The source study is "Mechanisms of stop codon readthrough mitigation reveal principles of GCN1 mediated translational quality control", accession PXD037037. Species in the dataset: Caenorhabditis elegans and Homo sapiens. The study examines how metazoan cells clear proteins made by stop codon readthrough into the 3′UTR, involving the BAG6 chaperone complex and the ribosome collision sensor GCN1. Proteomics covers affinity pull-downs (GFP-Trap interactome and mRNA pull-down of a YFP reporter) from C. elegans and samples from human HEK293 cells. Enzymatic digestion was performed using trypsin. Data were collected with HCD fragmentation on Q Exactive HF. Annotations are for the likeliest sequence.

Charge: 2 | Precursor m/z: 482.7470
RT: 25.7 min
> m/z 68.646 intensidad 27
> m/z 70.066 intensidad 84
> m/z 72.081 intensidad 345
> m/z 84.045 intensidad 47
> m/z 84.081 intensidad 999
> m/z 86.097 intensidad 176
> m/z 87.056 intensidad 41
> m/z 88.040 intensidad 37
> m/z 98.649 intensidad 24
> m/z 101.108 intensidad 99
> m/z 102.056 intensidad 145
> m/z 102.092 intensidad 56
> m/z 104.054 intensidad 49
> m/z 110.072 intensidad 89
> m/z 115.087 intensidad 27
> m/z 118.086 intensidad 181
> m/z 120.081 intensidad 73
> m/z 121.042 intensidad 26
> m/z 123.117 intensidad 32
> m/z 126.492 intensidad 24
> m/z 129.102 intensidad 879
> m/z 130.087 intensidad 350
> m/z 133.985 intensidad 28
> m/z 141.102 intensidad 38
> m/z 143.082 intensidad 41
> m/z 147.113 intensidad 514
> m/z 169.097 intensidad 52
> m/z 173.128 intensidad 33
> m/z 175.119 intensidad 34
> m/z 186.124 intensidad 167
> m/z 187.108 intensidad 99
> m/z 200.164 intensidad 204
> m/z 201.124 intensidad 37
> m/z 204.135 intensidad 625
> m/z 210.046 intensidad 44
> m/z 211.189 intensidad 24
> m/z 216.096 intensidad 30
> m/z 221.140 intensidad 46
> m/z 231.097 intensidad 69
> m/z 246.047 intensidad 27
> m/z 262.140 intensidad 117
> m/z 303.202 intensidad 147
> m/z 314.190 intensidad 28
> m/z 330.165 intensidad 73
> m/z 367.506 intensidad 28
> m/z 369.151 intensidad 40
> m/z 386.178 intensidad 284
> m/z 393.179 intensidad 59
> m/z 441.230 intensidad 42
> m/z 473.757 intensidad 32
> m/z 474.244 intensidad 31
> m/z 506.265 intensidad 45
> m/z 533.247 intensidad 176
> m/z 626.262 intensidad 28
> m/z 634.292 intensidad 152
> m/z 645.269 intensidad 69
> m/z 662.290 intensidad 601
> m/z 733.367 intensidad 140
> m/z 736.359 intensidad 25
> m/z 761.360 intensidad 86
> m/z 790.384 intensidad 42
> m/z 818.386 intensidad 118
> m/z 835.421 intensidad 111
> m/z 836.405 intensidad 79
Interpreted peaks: 147.113 y1+ +K | 204.135 y2+ +G | 303.202 y3+ +V | 386.178 b3+ +RND | 533.247 b4+ +F | 662.290 b5+ +E | 761.360 b6+ +V | 818.386 b7+ +G | 129.102 y1-H2O+ | 130.087 y1-NH3+ | 186.124 y2-H2O+ | 187.108 y2-NH3+ | 369.151 b3-NH3+ | 645.269 b5-NH3+ | 634.292 a5+ | 733.367 a6+ | 790.384 a7+ | 72.081 immonium V | 84.045 immonium E-H2O | 84.081 immonium K-NH3 | 87.056 immonium N | 88.040 immonium D | 101.108 immonium K | 102.056 immonium E | 120.081 immonium F
Leading candidate: RNDFEVGK
Reliability: 0.95
Precursor error: +2.1 ppm
Matched intensity: 74%
Bonds covered: 5 of 7
Source protein: Transmembrane matrix receptor MUP-4 (mup-4, Q21281)
Location: 1603-1610
Organism: Caenorhabditis elegans